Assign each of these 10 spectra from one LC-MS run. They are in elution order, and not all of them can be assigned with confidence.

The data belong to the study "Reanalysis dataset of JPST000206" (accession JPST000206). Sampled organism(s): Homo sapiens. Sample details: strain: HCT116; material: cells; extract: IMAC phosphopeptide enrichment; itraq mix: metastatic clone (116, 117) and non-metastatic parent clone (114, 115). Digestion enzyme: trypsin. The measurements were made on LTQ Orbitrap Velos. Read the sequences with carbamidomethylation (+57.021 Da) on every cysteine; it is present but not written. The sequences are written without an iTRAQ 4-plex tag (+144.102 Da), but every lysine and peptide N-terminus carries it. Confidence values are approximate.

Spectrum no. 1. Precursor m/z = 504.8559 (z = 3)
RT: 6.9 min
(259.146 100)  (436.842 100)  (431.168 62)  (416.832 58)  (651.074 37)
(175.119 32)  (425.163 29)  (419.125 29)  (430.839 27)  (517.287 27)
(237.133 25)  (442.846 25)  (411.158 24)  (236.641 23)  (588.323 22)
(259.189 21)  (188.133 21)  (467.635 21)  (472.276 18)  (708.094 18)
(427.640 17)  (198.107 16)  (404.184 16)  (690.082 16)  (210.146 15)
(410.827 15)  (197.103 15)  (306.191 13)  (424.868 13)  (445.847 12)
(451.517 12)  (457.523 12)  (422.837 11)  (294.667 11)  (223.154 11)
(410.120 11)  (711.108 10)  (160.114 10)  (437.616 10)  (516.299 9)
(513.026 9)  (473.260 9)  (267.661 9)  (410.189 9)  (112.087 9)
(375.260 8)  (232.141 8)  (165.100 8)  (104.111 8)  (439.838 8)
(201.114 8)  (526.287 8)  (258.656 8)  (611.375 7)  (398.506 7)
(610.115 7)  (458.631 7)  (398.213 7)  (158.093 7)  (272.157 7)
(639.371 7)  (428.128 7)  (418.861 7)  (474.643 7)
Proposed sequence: no confident match

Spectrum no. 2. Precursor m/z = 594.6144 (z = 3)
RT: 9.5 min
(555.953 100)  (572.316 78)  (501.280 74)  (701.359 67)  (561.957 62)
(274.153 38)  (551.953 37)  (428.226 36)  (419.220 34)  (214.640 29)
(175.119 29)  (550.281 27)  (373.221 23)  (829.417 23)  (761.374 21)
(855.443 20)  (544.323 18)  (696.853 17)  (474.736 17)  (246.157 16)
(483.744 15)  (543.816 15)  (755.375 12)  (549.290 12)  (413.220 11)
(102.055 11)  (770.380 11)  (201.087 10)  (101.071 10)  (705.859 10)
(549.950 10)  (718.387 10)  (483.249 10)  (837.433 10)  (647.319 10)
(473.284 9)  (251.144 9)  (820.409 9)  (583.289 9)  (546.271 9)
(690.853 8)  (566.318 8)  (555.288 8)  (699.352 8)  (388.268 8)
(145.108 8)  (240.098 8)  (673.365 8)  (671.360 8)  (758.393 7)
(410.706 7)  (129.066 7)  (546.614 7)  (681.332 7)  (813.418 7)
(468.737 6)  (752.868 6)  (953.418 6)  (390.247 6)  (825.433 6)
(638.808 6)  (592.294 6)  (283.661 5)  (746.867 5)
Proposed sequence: EVQAEQPSSSS[Phospho]PRR - 0.60; or EVQAEQPSSS[Phospho]SPRR - 0.15; or EVQAEQPSS[Phospho]SSPRR - 0.15; or EVQAEQPS[Phospho]SSSPRR - 0.05
Protein's organism: Homo sapiens
Assignments (first sequence): y1 = 175.119, y3++ = 214.640, y8 = 953.418, b1 = 274.153, b2 = 373.221, b3 = 501.280, b4 = 572.316, b5 = 701.359, b6 = 829.417, y6-H3PO4 = 671.360, y7-H3PO4 = 758.393, y8-H3PO4 = 855.443, y8-H3PO4++ = 428.226, y11-H3PO4++ = 592.294, y13-H3PO4++ = 705.859, b4-NH3 = 555.288, b13-H3PO4++ = 755.375, a1 = 246.157, a3 = 473.284, a4 = 544.323, a5 = 673.365, precursor-H3PO4+++ = 561.957, internal-AE = 201.087, Q immonium = 101.071, E immonium = 102.055, tag ion = 145.108

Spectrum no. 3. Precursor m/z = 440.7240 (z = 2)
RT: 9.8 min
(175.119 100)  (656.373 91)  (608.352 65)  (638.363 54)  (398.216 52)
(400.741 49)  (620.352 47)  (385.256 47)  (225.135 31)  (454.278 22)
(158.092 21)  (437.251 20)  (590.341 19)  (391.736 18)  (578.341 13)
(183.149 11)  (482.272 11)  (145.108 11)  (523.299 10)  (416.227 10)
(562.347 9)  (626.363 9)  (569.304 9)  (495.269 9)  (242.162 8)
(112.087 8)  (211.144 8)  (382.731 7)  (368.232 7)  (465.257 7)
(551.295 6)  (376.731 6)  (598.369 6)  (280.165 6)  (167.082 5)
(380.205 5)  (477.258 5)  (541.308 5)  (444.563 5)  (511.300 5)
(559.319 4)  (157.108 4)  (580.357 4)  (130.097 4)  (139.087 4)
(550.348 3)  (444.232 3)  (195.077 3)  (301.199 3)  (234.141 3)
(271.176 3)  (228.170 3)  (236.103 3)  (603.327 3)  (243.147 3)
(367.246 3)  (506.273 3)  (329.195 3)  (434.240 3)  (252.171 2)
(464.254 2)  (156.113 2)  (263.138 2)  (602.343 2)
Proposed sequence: unidentified

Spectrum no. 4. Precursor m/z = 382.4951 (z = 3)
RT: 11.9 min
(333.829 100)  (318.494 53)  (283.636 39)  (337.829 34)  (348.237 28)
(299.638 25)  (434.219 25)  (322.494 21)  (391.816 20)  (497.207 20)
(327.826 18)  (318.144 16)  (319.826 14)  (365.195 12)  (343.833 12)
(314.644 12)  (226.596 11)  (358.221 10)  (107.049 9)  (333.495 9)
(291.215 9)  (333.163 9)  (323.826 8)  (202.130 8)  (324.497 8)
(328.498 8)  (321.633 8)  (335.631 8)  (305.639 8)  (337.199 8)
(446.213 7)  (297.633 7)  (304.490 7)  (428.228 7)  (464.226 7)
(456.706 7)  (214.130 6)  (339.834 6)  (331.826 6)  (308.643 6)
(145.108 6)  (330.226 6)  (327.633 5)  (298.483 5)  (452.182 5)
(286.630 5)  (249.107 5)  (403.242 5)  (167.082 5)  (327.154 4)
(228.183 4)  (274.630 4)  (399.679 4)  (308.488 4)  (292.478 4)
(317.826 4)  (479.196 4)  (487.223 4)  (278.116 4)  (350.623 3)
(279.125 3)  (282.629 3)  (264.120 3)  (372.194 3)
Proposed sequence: none found

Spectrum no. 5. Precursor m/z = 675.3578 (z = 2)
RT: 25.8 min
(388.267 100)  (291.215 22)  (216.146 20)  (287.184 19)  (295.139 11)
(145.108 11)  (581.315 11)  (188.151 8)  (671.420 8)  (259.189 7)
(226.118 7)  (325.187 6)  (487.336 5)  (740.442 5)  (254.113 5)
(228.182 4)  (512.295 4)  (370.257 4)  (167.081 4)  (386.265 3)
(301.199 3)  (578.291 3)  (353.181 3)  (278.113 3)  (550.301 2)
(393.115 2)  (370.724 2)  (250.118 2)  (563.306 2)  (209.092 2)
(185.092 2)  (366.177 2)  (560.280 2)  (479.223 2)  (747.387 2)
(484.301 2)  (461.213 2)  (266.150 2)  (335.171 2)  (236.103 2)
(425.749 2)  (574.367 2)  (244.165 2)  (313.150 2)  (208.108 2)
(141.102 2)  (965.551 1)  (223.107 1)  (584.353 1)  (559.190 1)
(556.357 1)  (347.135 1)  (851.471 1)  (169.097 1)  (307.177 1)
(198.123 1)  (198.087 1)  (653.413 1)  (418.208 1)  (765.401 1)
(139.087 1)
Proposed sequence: AAPQS[Phospho]PSVPK - 0.99
PTMs: phosphorylation on S5; Protein's organism: Homo sapiens; Stretches of unproven order: P3-Q4
Assignments: y1 = 291.215, y2 = 388.267, y3 = 487.336, y4 = 574.367, y5 = 671.420, b1 = 216.146, b2 = 287.184, b4 = 512.295, y2-H2O = 370.257, y4-H2O = 556.357, y5-H2O = 653.413, y6-H3PO4 = 740.442, y6-H3PO4++ = 370.724, y8-H3PO4 = 965.551, b5-H3PO4 = 581.315, b7-H3PO4 = 765.401, a1 = 188.151, a2 = 259.189, a4 = 484.301, internal-AP-CO = 141.102, internal-PS-H2O = 167.081, internal-AP = 169.097, internal-PS = 185.092, internal-PQ-CO = 198.123, internal-PQ = 226.118, internal-PQS[Phospho] = 393.115, tag ion = 145.108

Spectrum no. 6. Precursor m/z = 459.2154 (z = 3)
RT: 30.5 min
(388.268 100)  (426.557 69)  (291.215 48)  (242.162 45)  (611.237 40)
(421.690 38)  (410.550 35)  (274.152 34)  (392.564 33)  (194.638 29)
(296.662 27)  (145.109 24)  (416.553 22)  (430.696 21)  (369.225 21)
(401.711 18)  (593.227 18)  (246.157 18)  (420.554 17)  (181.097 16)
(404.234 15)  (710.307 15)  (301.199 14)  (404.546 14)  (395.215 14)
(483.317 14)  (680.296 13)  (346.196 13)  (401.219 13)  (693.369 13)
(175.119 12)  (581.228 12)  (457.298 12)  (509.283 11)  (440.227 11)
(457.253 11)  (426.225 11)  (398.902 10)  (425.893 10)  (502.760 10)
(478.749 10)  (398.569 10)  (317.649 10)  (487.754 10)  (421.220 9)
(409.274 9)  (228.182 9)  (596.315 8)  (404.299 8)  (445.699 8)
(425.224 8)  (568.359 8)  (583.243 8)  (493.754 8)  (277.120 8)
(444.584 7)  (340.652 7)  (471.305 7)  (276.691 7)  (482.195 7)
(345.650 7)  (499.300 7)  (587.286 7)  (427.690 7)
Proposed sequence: unassigned

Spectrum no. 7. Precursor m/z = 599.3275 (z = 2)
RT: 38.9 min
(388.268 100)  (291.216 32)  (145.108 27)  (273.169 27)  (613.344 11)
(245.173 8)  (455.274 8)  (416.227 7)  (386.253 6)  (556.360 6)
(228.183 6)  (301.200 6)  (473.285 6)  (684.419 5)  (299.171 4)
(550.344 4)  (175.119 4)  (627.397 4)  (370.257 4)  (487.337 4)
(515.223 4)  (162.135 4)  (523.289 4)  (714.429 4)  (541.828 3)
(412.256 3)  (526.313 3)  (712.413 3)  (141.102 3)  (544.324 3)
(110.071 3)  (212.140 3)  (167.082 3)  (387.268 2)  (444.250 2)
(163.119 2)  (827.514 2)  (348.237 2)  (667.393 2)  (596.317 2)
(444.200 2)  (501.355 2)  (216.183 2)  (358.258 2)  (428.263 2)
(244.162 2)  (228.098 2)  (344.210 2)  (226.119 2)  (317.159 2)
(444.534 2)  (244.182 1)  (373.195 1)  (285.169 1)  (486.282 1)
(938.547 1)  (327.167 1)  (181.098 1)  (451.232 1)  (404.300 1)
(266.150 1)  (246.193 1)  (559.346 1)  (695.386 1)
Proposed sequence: SQLAS[Phospho]VPK - 0.45; or QSLAS[Phospho]VPK - 0.40
Assignments (first sequence): y1 = 291.216, y2 = 388.268, y3 = 487.337, b3 = 473.285, b4 = 544.324, y2-H2O = 370.257, y4-H3PO4 = 556.360, y5-H3PO4 = 627.397, b3-H2O = 455.274, b4-H2O = 526.313, b5-H3PO4 = 613.344, b6-H3PO4 = 712.413, precursor-H3PO4++ = 550.344, tag ion = 145.108

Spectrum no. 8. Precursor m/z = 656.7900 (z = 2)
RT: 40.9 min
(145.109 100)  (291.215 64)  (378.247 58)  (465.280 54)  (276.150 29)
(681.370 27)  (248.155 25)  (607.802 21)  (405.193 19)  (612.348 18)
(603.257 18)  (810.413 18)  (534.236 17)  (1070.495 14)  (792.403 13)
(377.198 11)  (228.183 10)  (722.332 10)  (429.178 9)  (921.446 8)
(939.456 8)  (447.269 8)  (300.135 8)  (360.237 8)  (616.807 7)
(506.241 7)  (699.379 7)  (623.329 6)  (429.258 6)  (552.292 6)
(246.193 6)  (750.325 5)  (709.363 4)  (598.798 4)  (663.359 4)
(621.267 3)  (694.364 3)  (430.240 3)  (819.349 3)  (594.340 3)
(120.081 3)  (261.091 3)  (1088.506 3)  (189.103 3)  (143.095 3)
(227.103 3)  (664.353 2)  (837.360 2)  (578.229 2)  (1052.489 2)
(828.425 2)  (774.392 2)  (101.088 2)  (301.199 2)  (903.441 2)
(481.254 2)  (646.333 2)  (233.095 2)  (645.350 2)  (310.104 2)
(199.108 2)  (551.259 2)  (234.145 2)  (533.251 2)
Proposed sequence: MEES[Phospho]FSSK - 0.95
PTMs: phosphorylation on S4; Protein's organism: Homo sapiens; Stretches of unproven order: none
Assignments: y1 = 291.215, y2 = 378.247, y3 = 465.280, y4 = 612.348, b1 = 276.150, b2 = 405.193, b3 = 534.236, y2-H2O = 360.237, y3-H2O = 447.269, y4-H2O = 594.340, y5-H3PO4 = 681.370, y6-H3PO4 = 810.413, y7-H3PO4 = 939.456, b4-H3PO4 = 603.257, b5-H3PO4 = 750.325, b6-H3PO4 = 837.360, a1 = 248.155, a2 = 377.198, a3 = 506.241, precursor-H3PO4++ = 607.802, F immonium = 120.081, tag ion = 145.109

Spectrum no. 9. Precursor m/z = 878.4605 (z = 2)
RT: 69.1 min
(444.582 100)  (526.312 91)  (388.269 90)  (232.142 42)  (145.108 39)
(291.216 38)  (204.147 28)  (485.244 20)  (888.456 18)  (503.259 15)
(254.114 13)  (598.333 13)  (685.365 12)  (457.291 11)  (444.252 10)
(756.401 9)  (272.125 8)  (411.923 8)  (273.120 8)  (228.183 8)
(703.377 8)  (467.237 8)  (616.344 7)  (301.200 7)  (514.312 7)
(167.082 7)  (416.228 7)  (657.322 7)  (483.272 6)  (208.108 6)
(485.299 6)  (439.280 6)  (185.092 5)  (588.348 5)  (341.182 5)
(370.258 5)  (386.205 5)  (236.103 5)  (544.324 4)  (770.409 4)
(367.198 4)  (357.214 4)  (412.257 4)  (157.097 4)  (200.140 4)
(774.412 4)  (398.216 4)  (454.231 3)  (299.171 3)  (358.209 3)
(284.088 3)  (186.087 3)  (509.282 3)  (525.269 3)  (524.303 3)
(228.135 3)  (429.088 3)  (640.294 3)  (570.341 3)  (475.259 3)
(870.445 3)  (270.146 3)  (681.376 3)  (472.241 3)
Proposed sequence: SPSSLSANIISS[Phospho]PK - 0.90; or SPSSLSANIIS[Phospho]SPK - 0.10
PTMs: phosphorylation on S12; Protein's organism: Homo sapiens; Stretches of unproven order: P2-S3, I9-S12
Assignments (first sequence): y1 = 291.216, y2 = 388.269, b1 = 232.142, b3 = 416.228, b4 = 503.259, b5 = 616.344, b6 = 703.377, b7 = 774.412, b8 = 888.456, y2-H2O = 370.258, y3-H3PO4 = 457.291, y4-H3PO4 = 544.324, b3-H2O = 398.216, b4-H2O = 485.244, b5-H2O = 598.333, b6-H2O = 685.365, b7-H2O = 756.401, b8-H2O = 870.445, a1 = 204.147, a2 = 301.200, a5 = 588.348, internal-PS-CO = 157.097, internal-PS-H2O = 167.082, internal-PS = 185.092, internal-AN = 186.087, internal-NI-CO = 200.140, internal-NI = 228.135, internal-PSS-H2O = 254.114, internal-PSS = 272.125, internal-SAN = 273.120, internal-ANI = 299.171, internal-LSAN = 386.205, internal-ANII = 412.257, internal-PSSLS = 472.241, tag ion = 145.108

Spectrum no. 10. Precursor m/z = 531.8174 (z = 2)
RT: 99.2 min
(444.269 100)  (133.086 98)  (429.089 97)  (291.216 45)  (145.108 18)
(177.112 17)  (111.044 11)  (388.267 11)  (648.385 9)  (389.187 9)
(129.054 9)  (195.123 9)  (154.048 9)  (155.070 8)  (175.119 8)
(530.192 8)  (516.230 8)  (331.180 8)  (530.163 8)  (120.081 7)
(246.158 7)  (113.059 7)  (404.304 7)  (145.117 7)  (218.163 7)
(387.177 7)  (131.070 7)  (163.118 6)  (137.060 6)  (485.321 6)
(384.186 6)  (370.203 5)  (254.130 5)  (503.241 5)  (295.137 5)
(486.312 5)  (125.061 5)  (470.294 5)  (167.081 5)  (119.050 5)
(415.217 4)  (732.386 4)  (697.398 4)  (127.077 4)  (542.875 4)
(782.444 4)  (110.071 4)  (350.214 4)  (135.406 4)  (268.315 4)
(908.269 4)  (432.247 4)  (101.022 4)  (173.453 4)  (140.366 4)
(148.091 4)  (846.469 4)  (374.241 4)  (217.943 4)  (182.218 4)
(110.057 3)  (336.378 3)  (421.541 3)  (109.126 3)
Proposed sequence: none found